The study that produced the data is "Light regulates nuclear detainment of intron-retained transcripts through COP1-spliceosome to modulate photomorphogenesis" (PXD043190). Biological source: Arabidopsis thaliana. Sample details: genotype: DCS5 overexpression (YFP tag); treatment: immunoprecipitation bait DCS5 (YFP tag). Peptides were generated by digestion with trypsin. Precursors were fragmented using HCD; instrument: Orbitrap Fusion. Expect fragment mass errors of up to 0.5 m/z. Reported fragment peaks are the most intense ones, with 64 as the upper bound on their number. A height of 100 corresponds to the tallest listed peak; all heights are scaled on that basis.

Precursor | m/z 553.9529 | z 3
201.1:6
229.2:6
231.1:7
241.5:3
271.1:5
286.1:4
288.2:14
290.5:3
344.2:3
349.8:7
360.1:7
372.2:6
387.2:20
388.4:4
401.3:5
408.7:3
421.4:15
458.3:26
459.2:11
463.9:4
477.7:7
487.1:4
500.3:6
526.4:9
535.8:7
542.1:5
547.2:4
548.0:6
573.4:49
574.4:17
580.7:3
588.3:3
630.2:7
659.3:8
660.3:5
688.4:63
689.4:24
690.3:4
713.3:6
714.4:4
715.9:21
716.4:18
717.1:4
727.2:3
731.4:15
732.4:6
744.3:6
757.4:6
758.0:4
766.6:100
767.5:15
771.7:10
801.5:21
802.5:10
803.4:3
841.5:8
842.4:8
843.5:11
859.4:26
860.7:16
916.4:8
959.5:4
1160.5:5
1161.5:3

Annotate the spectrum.
288.2 → y2
387.2 → y3
458.3 → y4
573.4 → y5
688.4 → y6
801.5 → y7
401.3 → y7^2
916.4 → y8
1160.5 → y10
580.7 → y10^2
715.9 → y12^2
766.6 → y13^2
344.2 → b4
500.3 → b5
744.3 → b7
859.4 → b8
271.1 → y2-NH3
842.4 → b8-NH3
421.4 → b8-H2O^2
388.4 → y3 isotope
459.2 → y4 isotope
574.4 → y5 isotope
689.4 → y6 isotope
802.5 → y7 isotope
1161.5 → y10 isotope

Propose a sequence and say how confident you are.
GATNRPFDLDDAVIR 99%

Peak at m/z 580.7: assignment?
The m/z 580.7 peak is y10^2, meaning the last 10 residues (PFDLDDAVIR), charge 2+.

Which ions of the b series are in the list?
b4, b5, b7 and b8.

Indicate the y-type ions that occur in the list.
y2, y3, y4, y5, y6, y7, y8, y10, y12 and y13.

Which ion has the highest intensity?
mz=766.6; ion=y13^2; description=the last 13 residues (TNRPFDLDDAVIR), charge 2+